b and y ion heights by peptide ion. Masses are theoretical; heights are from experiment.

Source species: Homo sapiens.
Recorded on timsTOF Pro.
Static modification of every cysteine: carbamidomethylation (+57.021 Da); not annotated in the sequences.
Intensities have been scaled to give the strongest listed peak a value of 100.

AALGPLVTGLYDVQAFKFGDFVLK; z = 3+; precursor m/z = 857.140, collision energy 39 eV
313.187,"72" <b4>
359.265,"68" <y3>
523.324,"26" <b6>
622.392,"74" <b7>
650.358,"9" <y11^2>
678.382,"59" <y6>
723.440,"57" <b8>
825.451,"83" <y7>
895.480,"50" <y15^2>
923.991,"100" <y16^2>
953.545,"52" <y8>
974.514,"69" <y17^2>
975.030,"94" <b19^2>
1024.049,"29" <y18^2>
1056.609,"44" <b11>
1080.591,"91" <y19^2>
1129.117,"68" <y20^2>
1155.612,"83" <b22^2>
1157.628,"100" <y21^2>
1214.170,"50" <y22^2>
1299.710,"46" <y11>

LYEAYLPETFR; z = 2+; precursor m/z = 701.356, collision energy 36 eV
277.155,"94" <b2>
406.197,"100" <b3>
423.235,"55" <y3>
477.234,"41" <b4>
649.330,"66" <y5>
762.414,"34" <y6>
925.478,"18" <y7>
996.515,"34" <y8>
1125.557,"64" <y9>

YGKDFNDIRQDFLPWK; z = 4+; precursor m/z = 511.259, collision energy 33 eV
333.192,"100" <y2>
430.245,"51" <y3>
464.214,"61" <b4>
543.329,"93" <y4>
690.397,"71" <y5>
725.325,"54" <b6>
840.352,"39" <b7>
1109.537,"43" <b9>

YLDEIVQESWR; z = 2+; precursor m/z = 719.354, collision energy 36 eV
392.182,"100" <b3>
521.224,"97" <b4>
577.273,"52" <y4>
634.308,"53" <b5>
705.331,"63" <y5>
733.377,"74" <b6>
804.400,"60" <y6>
917.484,"38" <y7>
1046.526,"66" <y8>
1161.553,"38" <y9>

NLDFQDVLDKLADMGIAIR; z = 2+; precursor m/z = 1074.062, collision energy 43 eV
529.346,"100" <y5>
660.386,"45" <y6>
775.413,"51" <y7>
846.450,"31" <y8>
959.534,"52" <y9>
1087.629,"17" <y10>
1487.738,"62" <b13>

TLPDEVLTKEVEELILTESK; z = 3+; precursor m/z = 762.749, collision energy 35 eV
363.187,"28" <y3>
464.235,"85" <y4>
577.319,"100" <y5>
645.345,"18" <y11^2>
655.330,"22" <b6>
677.859,"24" <b12^2>
690.403,"39" <y6>
709.393,"37" <y12^2>
742.380,"38" <b13^2>
759.917,"24" <y13^2>
803.487,"9" <y7>
816.459,"22" <y14^2>
865.993,"48" <y15^2>
930.514,"37" <y16^2>
932.530,"19" <y8>
988.028,"29" <y17^2>
1036.554,"88" <y18^2>
1061.573,"28" <y9>
1093.096,"33" <y19^2>
1289.683,"16" <y11>

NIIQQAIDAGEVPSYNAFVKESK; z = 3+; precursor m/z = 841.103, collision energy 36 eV
228.134,"61" <b2>
341.218,"49" <b3>
469.277,"59" <b4>
491.282,"48" <y4>
597.336,"84" <b5>
635.327,"99" <y11^2>
668.373,"15" <b6>
684.862,"57" <y12^2>
737.419,"38" <y6>
777.894,"61" <y14^2>
781.457,"58" <b7>
808.456,"32" <y7>
813.412,"89" <y15^2>
870.926,"64" <y16^2>
896.484,"54" <b8>
922.499,"51" <y8>
927.468,"61" <y17^2>
962.986,"84" <y18^2>
967.521,"21" <b9>
1027.016,"100" <y19^2>
1085.563,"45" <y9>
1091.045,"55" <y20^2>
1147.587,"93" <y21^2>
1153.585,"25" <b11>
1269.647,"77" <y11>

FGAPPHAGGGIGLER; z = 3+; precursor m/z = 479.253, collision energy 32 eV
417.246,"54" <y3>
474.267,"72" <y4>
483.759,"72" <y10^2>
532.286,"59" <y11^2>
580.812,"67" <y12^2>
587.351,"95" <y5>
644.373,"72" <y6>
701.394,"40" <y7>
758.416,"76" <y8>
792.379,"100" <b9>
829.453,"90" <y9>
966.512,"10" <y10>
1063.564,"46" <y11>
1160.617,"40" <y12>

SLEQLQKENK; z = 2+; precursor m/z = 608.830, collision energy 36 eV
261.156,"38" <y2>
330.166,"31" <b3>
390.198,"43" <y3>
458.225,"20" <b4>
518.293,"100" <y4>
571.309,"20" <b5>
646.352,"10" <y5>
699.367,"4" <b6>
759.436,"42" <y6>
887.495,"42" <y7>
956.505,"31" <b8>
1016.537,"19" <y8>

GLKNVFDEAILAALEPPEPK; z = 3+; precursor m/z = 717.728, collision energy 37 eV
244.166,"97" <y2>
373.208,"100" <y3>
487.751,"72" <b9^2>
512.319,"32" <b5>
544.293,"56" <b10^2>
567.314,"48" <y5>
600.835,"88" <b11^2>
659.388,"48" <b6>
696.356,"74" <y6>
728.414,"34" <b14^2>
809.440,"65" <y7>
880.477,"71" <y8>
903.457,"52" <b8>
951.515,"71" <y9>
974.494,"72" <b9>
1064.599,"16" <y10>
1087.578,"29" <b10>
1200.662,"43" <b11>

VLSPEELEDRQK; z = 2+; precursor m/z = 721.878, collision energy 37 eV
431.272,"100" <y3>
546.299,"71" <y4>
675.342,"47" <y5>
788.426,"78" <y6>
917.469,"77" <y7>
1046.511,"44" <y8>
1143.564,"72" <y9>
1168.584,"71" <b10>
1230.596,"28" <y10>

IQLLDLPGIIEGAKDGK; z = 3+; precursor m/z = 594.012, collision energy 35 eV
242.150,"64" <b2>
319.161,"51" <y3>
352.682,"66" <y7^2>
355.234,"79" <b3>
447.256,"64" <y4>
518.293,"58" <y5>
542.803,"70" <y11^2>
575.315,"100" <y6>
583.345,"76" <b5>
599.346,"81" <y12^2>
696.429,"76" <b6>
704.357,"95" <y7>
713.401,"53" <y14^2>
817.441,"55" <y8>
817.462,"41" <b16^2>
850.503,"21" <b8>
930.525,"64" <y9>
987.547,"50" <y10>
1084.600,"61" <y11>